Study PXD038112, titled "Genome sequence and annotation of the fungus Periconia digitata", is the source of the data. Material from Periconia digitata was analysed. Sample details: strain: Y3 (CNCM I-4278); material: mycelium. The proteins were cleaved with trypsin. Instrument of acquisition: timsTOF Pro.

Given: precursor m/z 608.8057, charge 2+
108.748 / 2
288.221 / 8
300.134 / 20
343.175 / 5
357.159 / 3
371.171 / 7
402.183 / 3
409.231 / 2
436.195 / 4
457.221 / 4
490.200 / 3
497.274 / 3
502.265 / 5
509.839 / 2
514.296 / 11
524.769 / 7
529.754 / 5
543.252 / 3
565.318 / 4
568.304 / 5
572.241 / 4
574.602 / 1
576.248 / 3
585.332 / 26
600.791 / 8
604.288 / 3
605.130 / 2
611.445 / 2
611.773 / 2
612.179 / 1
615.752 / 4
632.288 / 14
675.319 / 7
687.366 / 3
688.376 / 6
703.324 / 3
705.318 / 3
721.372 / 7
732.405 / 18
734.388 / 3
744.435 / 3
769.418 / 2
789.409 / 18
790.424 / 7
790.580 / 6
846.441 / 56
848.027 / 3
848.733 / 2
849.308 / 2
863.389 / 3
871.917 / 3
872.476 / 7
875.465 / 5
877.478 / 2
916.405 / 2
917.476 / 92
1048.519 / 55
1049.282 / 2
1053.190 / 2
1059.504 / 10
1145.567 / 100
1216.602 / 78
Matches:
- APMAGGFAPELR	very high
Formula: C54H85N15O15S
Calculated monoisotopic mass: 1215.6070 Da
Precursor mass error: -8.4 ppm
Cleavages seen: 8 of 11
Protein's organism: Periconia digitata
Explained peaks: b3 300.134; a4 343.175; PMAG internal 357.159; b4 371.171; y4-NH3 497.274; y4 514.296; y10++ 524.769; y5-NH3 568.304; y5 585.332; a7 604.288; b7 632.288; b8 703.324; y6 732.405; y7 789.409; y8 846.441; y9 917.476; y10 1048.519; y11 1145.567; precursor 1216.602